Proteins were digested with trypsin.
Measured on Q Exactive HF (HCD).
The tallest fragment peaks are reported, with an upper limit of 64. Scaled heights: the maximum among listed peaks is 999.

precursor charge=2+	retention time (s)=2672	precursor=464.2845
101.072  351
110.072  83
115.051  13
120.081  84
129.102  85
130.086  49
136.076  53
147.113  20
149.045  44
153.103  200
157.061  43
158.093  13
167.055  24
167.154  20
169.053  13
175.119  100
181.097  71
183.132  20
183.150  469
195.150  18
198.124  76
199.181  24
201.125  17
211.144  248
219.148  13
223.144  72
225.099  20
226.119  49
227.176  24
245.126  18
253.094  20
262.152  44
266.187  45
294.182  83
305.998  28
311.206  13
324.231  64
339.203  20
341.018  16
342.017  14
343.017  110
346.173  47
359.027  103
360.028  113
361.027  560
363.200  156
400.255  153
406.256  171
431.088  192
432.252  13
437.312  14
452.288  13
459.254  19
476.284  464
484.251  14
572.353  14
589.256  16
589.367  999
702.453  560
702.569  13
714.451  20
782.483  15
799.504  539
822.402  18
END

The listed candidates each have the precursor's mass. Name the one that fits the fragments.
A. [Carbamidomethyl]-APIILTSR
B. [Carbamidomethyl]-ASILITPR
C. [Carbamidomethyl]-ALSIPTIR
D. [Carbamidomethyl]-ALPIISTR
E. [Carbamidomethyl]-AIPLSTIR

A, [Carbamidomethyl]-APIILTSR. Tally of matched b and y ions: 11 for A, 3 for B, 3 for C, 8 for D and 7 for E.

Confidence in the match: fairly confident, 90%
Ion assignments:
| m/z | ion |
|---|---|
| 101.072 | a(1) |
| 158.093 | y(1)-NH3 |
| 175.119 | y(1) |
| 183.150 | int. PI-CO |
| 198.124 | a(2) |
| 199.181 | int. II-CO |
| 211.144 | int. PI |
| 226.119 | b(2) |
| 227.176 | int. II |
| 245.126 | y(2)-NH3 |
| 262.152 | y(2) |
| 311.206 | a(3) |
| 324.231 | int. PII |
| 339.203 | b(3) |
| 346.173 | y(3)-NH3 |
| 363.200 | y(3) |
| 400.255 | y(7)++ |
| 437.312 | int. PIIL |
| 452.288 | b(4) |
| 459.254 | y(4)-NH3 |
| 476.284 | y(4) |
| 589.367 | y(5) |
| 702.453 | y(6) |
| 782.483 | y(7)-NH3 |
| 799.504 | y(7) |